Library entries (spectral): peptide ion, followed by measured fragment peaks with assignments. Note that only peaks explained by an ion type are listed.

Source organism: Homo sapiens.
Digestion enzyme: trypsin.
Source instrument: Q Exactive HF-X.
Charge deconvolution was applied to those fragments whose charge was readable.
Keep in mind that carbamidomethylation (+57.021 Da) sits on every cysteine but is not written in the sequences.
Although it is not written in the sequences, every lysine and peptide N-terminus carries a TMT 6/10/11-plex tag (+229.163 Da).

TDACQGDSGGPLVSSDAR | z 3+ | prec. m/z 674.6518
133.04 107 (Imm-C(cam))
158.09 102 (y1-NH3)
175.12 999 (y1)
230.17 505 (cleaved tag)
246.16 497 (y2)
446.24 264 (b2)
517.28 390 (b3)
535.25 352 (y5)
634.31 242 (y6)
649.32 127 (a4)
677.31 276 (b4)
844.45 227 (y8)
958.49 134 (y10)
1045.53 105 (y11)
1178.49 128 (b10)
Reliability: 99%

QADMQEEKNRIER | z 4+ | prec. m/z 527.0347
101.07 42 (Imm-Q)
102.05 39 (Imm-E)
104.05 112 (Imm-M)
112.09 52 (Imm-R-NH3)
175.12 287 (y1)
230.17 344 (cleaved tag)
358.23 112 (b1)
429.27 54 (b2)
544.29 370 (b3)
675.33 68 (b4)
1044.65 43 (y6)
1156.66 47 (y7-NH3)
1173.69 67 (y7)
1285.71 81 (y8-NH3)
1413.77 55 (y9-NH3)
1561.83 330 (y10)
1730.87 50 (y12-NH3)
1747.90 114 (y12)
2105.12 999 (p)
Reliability: 99%